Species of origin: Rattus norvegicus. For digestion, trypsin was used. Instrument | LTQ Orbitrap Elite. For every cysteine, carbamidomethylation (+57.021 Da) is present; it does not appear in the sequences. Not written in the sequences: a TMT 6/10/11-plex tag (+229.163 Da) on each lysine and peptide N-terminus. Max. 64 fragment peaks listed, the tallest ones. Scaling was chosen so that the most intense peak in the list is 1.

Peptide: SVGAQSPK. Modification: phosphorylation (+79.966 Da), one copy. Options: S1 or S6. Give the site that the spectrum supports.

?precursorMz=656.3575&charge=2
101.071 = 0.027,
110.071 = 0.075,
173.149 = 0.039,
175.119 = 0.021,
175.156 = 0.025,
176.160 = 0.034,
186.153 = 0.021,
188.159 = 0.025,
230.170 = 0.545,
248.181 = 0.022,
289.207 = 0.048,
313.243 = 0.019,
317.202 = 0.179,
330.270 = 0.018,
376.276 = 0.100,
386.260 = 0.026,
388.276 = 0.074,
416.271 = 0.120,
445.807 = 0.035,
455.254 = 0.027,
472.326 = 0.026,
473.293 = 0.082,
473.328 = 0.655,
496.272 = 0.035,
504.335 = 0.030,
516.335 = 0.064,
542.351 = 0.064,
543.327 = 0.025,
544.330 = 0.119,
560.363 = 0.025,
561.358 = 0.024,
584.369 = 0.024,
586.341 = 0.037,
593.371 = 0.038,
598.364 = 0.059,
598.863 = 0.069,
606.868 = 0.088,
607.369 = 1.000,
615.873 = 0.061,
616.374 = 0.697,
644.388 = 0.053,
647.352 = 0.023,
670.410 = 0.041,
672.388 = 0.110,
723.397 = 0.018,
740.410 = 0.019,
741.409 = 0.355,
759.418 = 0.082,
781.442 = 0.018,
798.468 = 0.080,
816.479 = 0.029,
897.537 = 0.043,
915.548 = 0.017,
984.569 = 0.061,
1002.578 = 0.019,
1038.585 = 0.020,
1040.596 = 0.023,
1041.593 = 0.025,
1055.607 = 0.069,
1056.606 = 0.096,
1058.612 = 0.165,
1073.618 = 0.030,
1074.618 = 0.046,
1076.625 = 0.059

The modification lies on S6, hence SVGAQS[Phospho]PK. Modification at S6 explains b1 at 317.202, b2 at 416.271 and b4 at 544.330; modification at S1 does not.

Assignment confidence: very high, 99%
Labelled peaks:
101.071  imm(Q)
230.170  cleaved tag
289.207  a1
317.202  b1
376.276  y1
388.276  a2
416.271  b2
473.293  b3
473.328  y2
516.335  a4
542.351  y3-H3PO4
544.330  b4
607.369  parent-H3PO4(2+)
647.352  parent-H2O(2+)
670.410  y4-H3PO4
672.388  b5
741.409  b6-H3PO4
798.468  y6-H3PO4
897.537  y7-H3PO4